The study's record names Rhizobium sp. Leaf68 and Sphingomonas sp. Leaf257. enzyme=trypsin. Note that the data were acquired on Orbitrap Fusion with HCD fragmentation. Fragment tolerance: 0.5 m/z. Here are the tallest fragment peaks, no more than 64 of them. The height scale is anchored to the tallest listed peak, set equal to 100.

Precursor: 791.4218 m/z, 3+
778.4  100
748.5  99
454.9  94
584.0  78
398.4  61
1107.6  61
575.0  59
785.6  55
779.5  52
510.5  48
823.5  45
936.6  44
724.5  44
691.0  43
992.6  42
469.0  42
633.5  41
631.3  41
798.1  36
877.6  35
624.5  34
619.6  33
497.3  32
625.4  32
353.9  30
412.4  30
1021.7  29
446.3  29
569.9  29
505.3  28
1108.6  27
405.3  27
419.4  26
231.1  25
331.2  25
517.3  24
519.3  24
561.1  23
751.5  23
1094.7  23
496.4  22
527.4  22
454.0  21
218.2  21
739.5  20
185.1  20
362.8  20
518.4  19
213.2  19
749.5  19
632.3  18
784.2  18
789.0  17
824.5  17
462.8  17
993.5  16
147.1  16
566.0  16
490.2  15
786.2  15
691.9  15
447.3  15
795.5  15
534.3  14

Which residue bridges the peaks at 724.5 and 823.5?
With a residue mass of 99.1, valine (V) matches the gap of 99.0.

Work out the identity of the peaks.
y1 (147.1); y2 (218.2); y3 (331.2); y4 (446.3); y5 (517.3); y6 (631.3); y7 (778.4); y8 (877.6); y9 (992.6); y10 (1107.6); b4 (497.3); b6 (724.5); b6++ (362.8); b7 (823.5); b7++ (412.4); b8 (936.6); b8++ (469.0); b9++ (519.3); b10++ (584.0); b11++ (633.5); b12++ (691.0); b13++ (748.5); b14++ (798.1); b16+++ (619.6); b18++ (1021.7); b10-H2O++ (575.0); b11-H2O++ (624.5); b14-H2O++ (789.0); a7 (795.5); b13-H2O++ or y20+++ (739.5); p-H2O+++ (785.6); y6 isotope (632.3); y7 isotope (779.5); b7 isotope (824.5); y9 isotope (993.5)

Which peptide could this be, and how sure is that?
RPQDKVVLTEVDDVFNADLAK
ID confidence: 99%

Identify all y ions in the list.
y1, y2, y3, y4, y5, y6, y7, y8, y9 and y10.

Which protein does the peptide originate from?
Aconitate hydratase (acnA, A0A7Y7QSP6, Sphingomonas sanguinis), residues 388 to 408; it is shared, with other genes numbering 3.